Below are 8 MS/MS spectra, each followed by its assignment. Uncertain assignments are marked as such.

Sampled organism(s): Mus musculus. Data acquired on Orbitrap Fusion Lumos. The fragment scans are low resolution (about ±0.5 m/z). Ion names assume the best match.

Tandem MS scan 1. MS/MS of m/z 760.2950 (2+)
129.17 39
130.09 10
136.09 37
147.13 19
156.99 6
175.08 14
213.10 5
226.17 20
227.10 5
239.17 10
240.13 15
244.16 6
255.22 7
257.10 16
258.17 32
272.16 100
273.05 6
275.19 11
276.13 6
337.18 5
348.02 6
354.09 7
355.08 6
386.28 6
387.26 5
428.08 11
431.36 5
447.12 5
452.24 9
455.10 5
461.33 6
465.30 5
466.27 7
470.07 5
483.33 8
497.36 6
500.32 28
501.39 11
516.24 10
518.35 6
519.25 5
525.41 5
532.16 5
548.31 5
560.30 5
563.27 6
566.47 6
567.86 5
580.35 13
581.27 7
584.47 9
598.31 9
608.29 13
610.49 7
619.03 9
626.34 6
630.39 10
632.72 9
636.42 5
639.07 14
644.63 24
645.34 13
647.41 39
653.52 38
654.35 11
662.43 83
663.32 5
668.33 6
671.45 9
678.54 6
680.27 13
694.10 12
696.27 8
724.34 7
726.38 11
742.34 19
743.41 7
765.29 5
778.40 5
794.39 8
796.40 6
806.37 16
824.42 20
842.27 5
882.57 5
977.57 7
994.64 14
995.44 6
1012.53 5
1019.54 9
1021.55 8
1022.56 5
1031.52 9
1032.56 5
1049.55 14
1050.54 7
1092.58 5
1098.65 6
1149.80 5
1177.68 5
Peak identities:
- y1 +K, 147.13
- y2 +Q, 275.19
- y4 +PQ, 500.32
- y6 +PE, 726.38
- y7 +R, 882.57
- y9 +SE, 1098.65
- b2 +SS(+79.97), 255.22
- b6, 794.39
- y1-H2O, 129.17
- y2-H2O, 257.10
- y2-NH3, 258.17
- y3-NH3, 386.28
- y4-NH3, 483.33
- y10-H3PO4++, 584.47
- b2-H3PO4, 156.99
- b6-H3PO4, 696.27
- b9-H3PO4, 1019.54
- y4 iso1, 501.39
Candidates, best first:
1. SS(+79.97)S(+79.97)SERPEPQQK | very weak
2. S(+79.97)SS(+79.97)SERPEPQQK | very weak
3. SSS(+79.97)S(+79.97)ERPEPQQK | very weak
4. SS(+79.97)SS(+79.97)ERPEPQQK | very weak
The fragments leave the site open.

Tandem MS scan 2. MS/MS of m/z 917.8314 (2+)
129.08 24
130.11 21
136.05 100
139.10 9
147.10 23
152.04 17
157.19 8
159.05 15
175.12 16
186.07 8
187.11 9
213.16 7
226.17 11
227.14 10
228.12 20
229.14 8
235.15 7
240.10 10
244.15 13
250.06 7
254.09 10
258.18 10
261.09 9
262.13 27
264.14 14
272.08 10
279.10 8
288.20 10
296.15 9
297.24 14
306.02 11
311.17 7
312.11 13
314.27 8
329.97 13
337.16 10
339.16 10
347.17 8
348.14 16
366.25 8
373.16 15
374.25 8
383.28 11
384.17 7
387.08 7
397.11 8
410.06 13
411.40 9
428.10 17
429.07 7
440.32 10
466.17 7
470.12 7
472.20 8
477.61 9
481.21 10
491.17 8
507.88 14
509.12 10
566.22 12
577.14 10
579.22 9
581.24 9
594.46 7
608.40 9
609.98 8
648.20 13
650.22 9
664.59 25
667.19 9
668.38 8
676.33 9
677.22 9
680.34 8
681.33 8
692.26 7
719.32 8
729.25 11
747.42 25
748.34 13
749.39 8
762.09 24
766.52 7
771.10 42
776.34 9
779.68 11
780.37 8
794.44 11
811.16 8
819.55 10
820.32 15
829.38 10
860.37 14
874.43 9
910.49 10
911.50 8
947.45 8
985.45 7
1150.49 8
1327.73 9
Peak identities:
- y1 +K, 147.10
- y2 +D, 262.13
- b2 +RA, 228.12
- y2-H2O, 244.15
- y3-H2O, 373.16
- y6-H3PO4, 676.33
- y7-H3PO4, 747.42
- y8-H3PO4, 860.37
- y9-H3PO4, 947.45
- b3-H3PO4, 297.24
- b5-H3PO4, 579.22
- b6-H3PO4, 692.26
- a1 or y1-H2O, 129.08
- y7-H3PO4 iso1, 748.34
Candidates, best first:
1. RAS(+79.97)S(+79.97)DLSIASS(+79.97)EEDK | weak
2. RAS(+79.97)S(+79.97)DLSIAS(+79.97)SEEDK | very weak
3. RAS(+79.97)S(+79.97)DLS(+79.97)IASSEEDK | very weak
The fragments leave the site open.

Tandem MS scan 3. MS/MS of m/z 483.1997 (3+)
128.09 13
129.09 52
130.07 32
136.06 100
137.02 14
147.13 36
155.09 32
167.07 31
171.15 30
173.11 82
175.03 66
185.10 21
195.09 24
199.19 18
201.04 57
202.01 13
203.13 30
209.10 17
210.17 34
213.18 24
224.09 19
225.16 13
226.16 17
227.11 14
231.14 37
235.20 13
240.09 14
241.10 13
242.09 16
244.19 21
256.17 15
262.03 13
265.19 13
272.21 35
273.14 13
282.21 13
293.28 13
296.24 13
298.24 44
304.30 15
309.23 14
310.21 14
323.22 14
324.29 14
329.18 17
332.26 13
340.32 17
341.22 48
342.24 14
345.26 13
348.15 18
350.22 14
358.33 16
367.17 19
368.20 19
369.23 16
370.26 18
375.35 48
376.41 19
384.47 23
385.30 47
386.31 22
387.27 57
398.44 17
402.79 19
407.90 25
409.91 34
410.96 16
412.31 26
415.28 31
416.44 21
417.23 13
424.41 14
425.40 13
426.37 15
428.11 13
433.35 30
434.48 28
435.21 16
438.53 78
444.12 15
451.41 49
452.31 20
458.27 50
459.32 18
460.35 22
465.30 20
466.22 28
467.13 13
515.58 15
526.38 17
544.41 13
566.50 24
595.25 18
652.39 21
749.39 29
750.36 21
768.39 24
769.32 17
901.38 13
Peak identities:
- y1 +R, 175.03
- y3 +PD, 387.27
- y4 +A, 458.27
- y5 +H, 595.25
- y6 +G, 652.39
- y7 +P, 749.39
- y7++, 375.35
- b2 +AE, 201.04
- y8-H3PO4++, 409.91
- b6-H2O++, 341.22
- a2, 173.11
- y4 iso1, 459.32
Candidates, best first:
1. AETETS(+79.97)PGHAPDR | strong
2. AETET(+79.97)SPGHAPDR | very weak
The fragments leave the site open.

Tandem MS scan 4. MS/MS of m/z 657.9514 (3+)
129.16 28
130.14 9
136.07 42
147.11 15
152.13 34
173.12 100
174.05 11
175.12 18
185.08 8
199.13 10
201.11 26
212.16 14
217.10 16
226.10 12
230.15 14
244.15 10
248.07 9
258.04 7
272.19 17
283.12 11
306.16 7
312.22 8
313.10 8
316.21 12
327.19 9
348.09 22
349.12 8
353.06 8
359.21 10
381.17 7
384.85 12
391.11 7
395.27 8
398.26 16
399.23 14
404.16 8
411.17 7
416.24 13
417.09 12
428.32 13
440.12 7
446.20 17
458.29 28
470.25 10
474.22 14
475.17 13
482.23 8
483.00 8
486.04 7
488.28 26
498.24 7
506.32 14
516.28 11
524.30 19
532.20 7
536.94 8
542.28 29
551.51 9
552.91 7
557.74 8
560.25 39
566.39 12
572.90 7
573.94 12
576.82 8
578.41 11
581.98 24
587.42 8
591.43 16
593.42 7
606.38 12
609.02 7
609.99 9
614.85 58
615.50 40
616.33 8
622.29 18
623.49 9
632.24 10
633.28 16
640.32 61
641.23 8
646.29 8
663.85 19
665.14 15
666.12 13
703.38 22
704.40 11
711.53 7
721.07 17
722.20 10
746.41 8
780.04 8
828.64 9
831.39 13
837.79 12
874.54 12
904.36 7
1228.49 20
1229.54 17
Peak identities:
- y1 +R, 175.12
- y12++, 615.50
- y13++ +P, 663.85
- b2 +SI, 201.11
- b3 +D, 316.21
- b13, 1228.49
- b13++, 614.85
- y2-H2O, 244.15
- y4-NH3, 446.20
- y5-NH3, 560.25
- y7-H3PO4, 703.38
- y8-H3PO4, 831.39
- y12-H3PO4++, 566.39
- y16-H3PO4++, 780.04
- b15-H2O++, 746.41
- a2, 173.12
- y7-H3PO4 iso1, 704.40
Candidates, best first:
1. SIDTQTPGGADKGS(+79.97)NNSSR | strong
2. SIDTQTPGGADKGSNNSS(+79.97)R | very weak
The fragments leave the site open.

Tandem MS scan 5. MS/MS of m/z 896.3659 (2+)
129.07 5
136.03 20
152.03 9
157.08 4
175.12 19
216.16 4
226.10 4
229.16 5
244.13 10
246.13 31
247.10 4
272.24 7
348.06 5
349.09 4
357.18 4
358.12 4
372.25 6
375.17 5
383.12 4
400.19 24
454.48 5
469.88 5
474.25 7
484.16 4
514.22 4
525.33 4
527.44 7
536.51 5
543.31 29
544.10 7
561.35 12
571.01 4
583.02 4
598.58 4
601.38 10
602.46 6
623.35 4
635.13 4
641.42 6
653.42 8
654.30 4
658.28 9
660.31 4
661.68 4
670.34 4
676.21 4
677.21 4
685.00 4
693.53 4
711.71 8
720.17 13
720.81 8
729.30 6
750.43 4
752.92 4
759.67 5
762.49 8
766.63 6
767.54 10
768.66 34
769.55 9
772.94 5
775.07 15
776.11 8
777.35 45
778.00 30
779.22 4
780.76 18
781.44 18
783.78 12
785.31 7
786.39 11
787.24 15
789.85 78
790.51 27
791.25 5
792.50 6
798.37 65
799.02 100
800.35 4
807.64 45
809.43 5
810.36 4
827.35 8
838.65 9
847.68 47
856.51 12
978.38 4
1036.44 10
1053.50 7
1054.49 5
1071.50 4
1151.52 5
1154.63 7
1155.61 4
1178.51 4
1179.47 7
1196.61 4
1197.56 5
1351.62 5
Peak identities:
- y1 +R, 175.12
- y2 +A, 246.13
- y3 +E, 375.17
- y4 +V, 474.25
- y5 +S(+79.97), 641.42
- y12++, 775.07
- b2 +GW, 244.13
- b3 +R, 400.19
- b8, 1036.44
- b9 +D, 1151.52
- y1-H2O, 157.08
- y2-NH3, 229.16
- y3-H2O, 357.18
- y5-H3PO4, 543.31
- y6-H3PO4, 658.28
- y7-H3PO4, 787.24
- y10-H3PO4, 1197.56
- b2-H2O, 226.10
- b3-NH3, 383.12
- b6-H3PO4, 653.42
- b7-H3PO4, 809.43
- b9-H3PO4, 1053.50
- a2, 216.16
- a3, 372.25
- precursor-H3PO4++, 847.68
- b6-H3PO4 iso1, 654.30
- b9-H3PO4 iso1, 1054.49
Candidates, best first:
1. GWRPS(+79.97)SREDS(+79.97)VEAR | weak
2. GWRPSS(+79.97)REDS(+79.97)VEAR | weak
The fragments leave the site open.

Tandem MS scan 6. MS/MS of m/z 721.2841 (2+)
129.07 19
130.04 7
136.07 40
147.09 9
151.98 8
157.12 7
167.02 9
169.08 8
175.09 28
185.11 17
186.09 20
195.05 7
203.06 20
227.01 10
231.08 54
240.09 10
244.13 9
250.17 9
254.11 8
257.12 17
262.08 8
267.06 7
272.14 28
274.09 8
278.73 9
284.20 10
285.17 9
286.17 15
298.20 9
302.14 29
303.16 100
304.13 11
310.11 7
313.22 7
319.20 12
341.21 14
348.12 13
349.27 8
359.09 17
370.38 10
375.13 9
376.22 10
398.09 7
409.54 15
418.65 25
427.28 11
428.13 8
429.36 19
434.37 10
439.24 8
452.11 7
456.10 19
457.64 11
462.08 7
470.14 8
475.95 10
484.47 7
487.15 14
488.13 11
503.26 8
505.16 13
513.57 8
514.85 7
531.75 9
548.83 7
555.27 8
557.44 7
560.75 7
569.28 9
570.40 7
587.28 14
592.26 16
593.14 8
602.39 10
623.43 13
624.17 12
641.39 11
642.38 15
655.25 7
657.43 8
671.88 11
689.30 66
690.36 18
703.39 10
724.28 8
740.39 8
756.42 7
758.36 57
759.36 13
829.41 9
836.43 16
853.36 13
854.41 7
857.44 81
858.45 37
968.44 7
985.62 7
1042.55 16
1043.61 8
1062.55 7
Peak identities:
- y1 +R, 175.09
- y2 +Q, 303.16
- y4 +SD, 505.16
- y5 +S, 592.26
- y6 +P, 689.30
- b2 +DD, 231.08
- b3 +A, 302.14
- b4 +G, 359.09
- b5 +Q, 487.15
- y1-H2O, 157.12
- y2-NH3, 286.17
- y7-H3PO4, 758.36
- y8-H3PO4, 857.44
- y10-H3PO4, 1042.55
- y11-H3PO4++, 557.44
- b5-NH3, 470.14
- b7-H3PO4, 655.25
- a2, 203.06
- a3, 274.09
- y5 iso1, 593.14
- y6 iso1, 690.36
- y7-H3PO4 iso1, 759.36
- y8-H3PO4 iso1, 858.45
- y10-H3PO4 iso1, 1043.61
Candidates, best first:
1. DDAGQVS(+79.97)PSSDQR | very strong

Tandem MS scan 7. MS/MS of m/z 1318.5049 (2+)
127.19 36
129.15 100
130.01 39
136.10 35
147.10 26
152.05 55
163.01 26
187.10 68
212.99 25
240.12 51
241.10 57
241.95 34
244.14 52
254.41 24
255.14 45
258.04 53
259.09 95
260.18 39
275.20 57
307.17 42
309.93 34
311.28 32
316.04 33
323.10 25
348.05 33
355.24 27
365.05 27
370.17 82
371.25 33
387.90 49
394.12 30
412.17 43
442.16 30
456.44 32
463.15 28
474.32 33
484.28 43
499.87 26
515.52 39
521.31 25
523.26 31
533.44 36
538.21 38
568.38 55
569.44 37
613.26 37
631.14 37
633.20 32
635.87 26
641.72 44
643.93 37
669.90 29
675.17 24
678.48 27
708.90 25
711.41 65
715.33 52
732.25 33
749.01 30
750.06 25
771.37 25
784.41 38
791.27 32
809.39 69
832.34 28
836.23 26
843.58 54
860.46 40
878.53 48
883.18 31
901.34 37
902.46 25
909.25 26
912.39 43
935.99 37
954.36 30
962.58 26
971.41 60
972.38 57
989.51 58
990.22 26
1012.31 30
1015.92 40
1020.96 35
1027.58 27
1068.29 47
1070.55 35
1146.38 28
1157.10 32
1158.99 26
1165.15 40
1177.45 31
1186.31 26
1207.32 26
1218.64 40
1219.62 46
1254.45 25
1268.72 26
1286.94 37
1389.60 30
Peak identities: no ion series assigned
Candidates, best first: unassigned

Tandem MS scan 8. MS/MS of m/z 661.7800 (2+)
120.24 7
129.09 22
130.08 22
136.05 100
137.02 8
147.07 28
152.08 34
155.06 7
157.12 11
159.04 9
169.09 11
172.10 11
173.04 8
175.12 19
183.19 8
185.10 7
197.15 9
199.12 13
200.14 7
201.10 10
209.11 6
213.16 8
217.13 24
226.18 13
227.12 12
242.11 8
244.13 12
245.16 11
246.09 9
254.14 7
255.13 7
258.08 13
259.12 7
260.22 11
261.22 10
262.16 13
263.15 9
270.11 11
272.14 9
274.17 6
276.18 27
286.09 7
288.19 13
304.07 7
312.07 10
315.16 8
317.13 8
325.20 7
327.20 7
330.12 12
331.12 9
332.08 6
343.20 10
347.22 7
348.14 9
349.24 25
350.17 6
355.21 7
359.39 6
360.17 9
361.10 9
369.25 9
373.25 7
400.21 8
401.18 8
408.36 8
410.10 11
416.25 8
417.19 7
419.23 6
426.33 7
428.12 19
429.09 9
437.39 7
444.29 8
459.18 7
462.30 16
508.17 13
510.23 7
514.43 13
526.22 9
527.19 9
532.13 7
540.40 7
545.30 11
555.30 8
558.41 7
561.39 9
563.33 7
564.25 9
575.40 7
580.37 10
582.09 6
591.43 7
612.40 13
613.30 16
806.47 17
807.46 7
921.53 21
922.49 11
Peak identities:
- y1 +K, 147.07
- y2 +D, 262.16
- y3 +S, 349.24
- y4 +L, 462.30
- y5 +L, 575.40
- y8 +GSS, 806.47
- y9 +D, 921.53
- b2 +SS(+79.97), 255.13
- y2-H2O, 244.13
- y4-H2O, 444.29
- y5-NH3, 558.41
- b2-H3PO4, 157.12
- b3-H3PO4, 304.07
- b4-H3PO4, 419.23
- b6-H3PO4, 563.33
- imm(F), 120.24
- y3 iso1, 350.17
- y8 iso1, 807.46
- y9 iso1, 922.49
Candidates, best first:
1. SS(+79.97)FDGSSLLSDK | weak
2. S(+79.97)SFDGSSLLSDK | very weak
The fragments leave the site open.